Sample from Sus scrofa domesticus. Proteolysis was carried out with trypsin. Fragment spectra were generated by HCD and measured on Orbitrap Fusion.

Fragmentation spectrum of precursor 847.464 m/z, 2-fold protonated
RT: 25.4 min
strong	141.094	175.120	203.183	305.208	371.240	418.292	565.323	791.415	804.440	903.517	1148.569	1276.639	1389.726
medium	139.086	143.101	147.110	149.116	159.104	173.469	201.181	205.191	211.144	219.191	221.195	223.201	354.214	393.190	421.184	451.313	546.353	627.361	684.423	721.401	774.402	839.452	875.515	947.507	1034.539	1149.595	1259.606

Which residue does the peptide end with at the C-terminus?
Arginine, symbol R.

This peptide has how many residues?
The peptide has 13 residues.

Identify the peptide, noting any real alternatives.
(+304.21)-LQNSGVPEGHPVR, firm

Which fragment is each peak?
175.120 y(1); 371.240 y(3); 565.323 y(5); 791.415 y(7); 947.507 y(9); 1034.539 y(10); 1148.569 y(11); 1276.639 y(12); 418.292 b(1); 546.353 b(2); 804.440 b(5); 903.517 b(6); 354.214 y(3)-NH3; 774.402 y(7)-NH3; 1259.606 y(12)-NH3; 421.184 PEGH internal

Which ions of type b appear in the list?
b1, b2, b5 and b6.